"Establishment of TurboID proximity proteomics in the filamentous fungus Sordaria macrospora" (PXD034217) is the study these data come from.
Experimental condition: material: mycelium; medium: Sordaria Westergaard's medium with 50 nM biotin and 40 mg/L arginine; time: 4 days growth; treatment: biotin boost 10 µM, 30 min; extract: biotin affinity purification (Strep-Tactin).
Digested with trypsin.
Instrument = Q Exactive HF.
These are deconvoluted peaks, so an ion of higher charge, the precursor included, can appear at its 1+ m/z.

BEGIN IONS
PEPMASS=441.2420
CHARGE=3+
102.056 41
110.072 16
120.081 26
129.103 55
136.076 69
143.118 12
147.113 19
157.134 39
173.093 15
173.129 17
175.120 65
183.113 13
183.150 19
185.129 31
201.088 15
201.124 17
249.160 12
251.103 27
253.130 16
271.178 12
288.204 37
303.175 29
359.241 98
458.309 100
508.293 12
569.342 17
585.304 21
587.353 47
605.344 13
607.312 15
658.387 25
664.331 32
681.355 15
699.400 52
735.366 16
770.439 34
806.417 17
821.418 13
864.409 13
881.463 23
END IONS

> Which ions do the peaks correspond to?
102.056 (Imm-E), 136.076 (Imm-Y), 157.134 (internal-AL-CO), 173.093 (internal-EA-CO), 175.120 (y1), 185.129 (internal-AL), 201.088 (internal-EA), 271.178 (y2-NH3), 288.204 (y2), 359.241 (y3), 458.309 (y4), 569.342 (y5-H2O), 587.353 (y5), 658.387 (y6), 664.331 (b6), 735.366 (b7), 864.409 (b8)

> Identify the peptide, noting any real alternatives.
KYGVSEAEVALR
Probability: 0.99

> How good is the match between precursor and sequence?
Referenced to the computed m/z of 441.2419, the error is +0.3 ppm.